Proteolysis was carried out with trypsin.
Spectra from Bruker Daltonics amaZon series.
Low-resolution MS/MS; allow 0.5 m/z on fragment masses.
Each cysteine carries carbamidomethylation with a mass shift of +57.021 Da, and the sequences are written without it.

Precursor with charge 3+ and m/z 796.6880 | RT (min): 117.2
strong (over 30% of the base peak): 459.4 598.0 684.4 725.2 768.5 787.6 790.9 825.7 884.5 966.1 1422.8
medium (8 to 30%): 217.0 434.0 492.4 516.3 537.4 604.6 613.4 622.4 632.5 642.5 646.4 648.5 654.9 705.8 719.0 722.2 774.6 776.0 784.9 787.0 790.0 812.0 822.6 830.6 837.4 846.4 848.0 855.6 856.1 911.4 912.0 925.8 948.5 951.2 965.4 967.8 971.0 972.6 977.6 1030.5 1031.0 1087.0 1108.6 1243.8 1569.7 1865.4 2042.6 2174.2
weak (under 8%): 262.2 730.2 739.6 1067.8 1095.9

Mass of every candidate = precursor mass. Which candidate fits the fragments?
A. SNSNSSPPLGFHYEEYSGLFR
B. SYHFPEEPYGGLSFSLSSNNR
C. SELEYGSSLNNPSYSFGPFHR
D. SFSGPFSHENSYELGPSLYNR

Answer C: SELEYGSSLNNPSYSFGPFHR. Counting the matched b and y ions gives 5 for A, 2 for B, 13 for C and 1 for D.

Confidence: 0.99
Fragment matches: 1422.8 (y12) | 790.9 (prec-H2O 3+) | 768.5 (y13 2+) | 598.0 (y10 2+ or b11 2+) | 459.4 (y3) | 812.0 (y14 2+) | 830.6 (y7-NH3) | 622.4 (b5) | 1087.0 (y19 2+) | 855.6 (y15 2+) | 613.4 (y5) | 948.5 (b9-H2O) | 965.4 (y17 2+ or b18 2+) | 654.9 (y11 2+) | 217.0 (b2)